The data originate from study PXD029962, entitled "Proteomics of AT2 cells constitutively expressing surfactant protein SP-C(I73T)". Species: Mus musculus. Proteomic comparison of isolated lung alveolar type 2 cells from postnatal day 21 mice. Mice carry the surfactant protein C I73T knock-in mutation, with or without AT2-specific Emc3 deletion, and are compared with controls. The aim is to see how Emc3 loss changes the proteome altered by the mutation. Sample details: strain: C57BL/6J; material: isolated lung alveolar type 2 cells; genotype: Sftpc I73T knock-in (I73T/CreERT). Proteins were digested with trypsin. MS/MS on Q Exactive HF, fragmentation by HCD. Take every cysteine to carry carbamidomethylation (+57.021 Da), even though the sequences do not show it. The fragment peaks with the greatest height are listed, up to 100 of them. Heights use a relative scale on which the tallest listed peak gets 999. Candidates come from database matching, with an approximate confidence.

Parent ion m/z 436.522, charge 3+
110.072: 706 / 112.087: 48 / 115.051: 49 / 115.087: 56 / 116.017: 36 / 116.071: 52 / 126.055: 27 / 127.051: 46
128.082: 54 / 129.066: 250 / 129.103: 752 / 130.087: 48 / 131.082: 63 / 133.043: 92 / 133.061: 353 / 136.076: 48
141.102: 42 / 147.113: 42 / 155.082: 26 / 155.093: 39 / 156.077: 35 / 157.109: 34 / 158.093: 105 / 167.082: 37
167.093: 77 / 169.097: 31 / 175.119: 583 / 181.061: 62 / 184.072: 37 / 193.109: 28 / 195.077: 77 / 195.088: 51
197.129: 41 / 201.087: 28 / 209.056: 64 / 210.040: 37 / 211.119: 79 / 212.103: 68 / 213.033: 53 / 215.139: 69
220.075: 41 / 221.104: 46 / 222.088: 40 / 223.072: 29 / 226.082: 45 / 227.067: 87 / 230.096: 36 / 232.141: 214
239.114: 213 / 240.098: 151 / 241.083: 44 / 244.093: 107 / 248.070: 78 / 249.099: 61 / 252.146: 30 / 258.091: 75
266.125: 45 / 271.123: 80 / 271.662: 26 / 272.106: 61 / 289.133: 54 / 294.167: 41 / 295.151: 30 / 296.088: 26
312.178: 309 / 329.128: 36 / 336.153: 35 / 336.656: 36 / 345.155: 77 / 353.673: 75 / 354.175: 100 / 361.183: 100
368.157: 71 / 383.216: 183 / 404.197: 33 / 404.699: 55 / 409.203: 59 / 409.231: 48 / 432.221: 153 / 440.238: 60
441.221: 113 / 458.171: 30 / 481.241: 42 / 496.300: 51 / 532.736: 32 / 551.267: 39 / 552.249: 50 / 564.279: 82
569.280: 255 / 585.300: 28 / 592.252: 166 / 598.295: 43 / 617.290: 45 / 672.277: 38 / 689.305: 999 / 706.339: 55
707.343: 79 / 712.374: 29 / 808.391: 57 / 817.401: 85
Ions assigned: 175.119 (y1), 232.141 (y2), 361.183 (y3), 432.221 (y4), 592.252 (y5), 689.305 (y6), 345.155 (y6++), 817.401 (y7), 409.203 (y7++), 532.736 (y9++), 244.093 (b2), 157.109 (y1-H2O), 158.093 (y1-NH3), 672.277 (y6-NH3), 336.153 (y6-H2O++), 226.082 (b2-H2O), 227.067 (b2-NH3), 329.128 (internal PCA), 458.171 (internal PCAE), 112.087 (imm R-NH3), 133.043 (imm C(cam))
Sequence: DQSCKPCAEGR
Estimated confidence: near certain
Alternative assignments: none found
Modifications: only the fixed ones
Calculated mass: 1306.5394 Da
Matched intensity: 32%
Bond coverage: 8 of 10
Source protein: Endosome/lysosome-associated apoptosis and autophagy regulator 1 (Elapor1, A2AFS3)
Position in protein: 105-115
Order taken from the database: D1-Q2, S3-C4